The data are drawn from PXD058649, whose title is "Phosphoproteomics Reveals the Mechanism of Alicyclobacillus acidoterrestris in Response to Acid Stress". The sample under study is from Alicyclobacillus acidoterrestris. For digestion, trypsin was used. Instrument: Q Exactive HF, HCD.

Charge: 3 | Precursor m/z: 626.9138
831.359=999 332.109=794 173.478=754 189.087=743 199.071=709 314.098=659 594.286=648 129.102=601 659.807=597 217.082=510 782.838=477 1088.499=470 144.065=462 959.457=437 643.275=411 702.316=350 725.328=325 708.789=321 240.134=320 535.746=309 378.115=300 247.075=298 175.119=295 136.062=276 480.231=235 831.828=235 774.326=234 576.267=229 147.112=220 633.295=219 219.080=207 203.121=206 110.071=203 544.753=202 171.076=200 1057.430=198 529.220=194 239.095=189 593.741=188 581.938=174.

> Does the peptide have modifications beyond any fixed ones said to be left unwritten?
Yes, it is modified: phosphorylation on S10.

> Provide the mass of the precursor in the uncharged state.
Evaluating 3 × (m/z − 1.00728) gives 1877.720 Da.

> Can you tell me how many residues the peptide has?
A total of 15 residues.

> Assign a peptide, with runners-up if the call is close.
DTDMMVEKES(ph)TQNDR
Confidence in the match: 90%
Also possible: DTDMMVEKEST(ph)QNDR (10%)

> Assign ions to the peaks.
y1 175.119; y5 633.295; y8 1057.430; y8^2 529.220; y9^2 593.741; y10^2 643.275; y11^2 708.789; y13^2 831.828; b2 217.082; b3 332.109; y6-H3PO4 702.316; y7-H3PO4 831.359; y8-H3PO4 959.457; y8-H3PO4^2 480.231; y9-H3PO4 1088.499; y9-H3PO4^2 544.753; y10-H3PO4^2 594.286; y11-H3PO4^2 659.807; y12-H3PO4^2 725.328; y13-H3PO4^2 782.838; b2-H2O 199.071; b3-H2O 314.098; a2 189.087; int(DM-CO) 219.080; int(DM) 247.075; int(DMM) 378.115

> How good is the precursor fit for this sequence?
Calculated m/z: 626.9130; error: +1.2 ppm.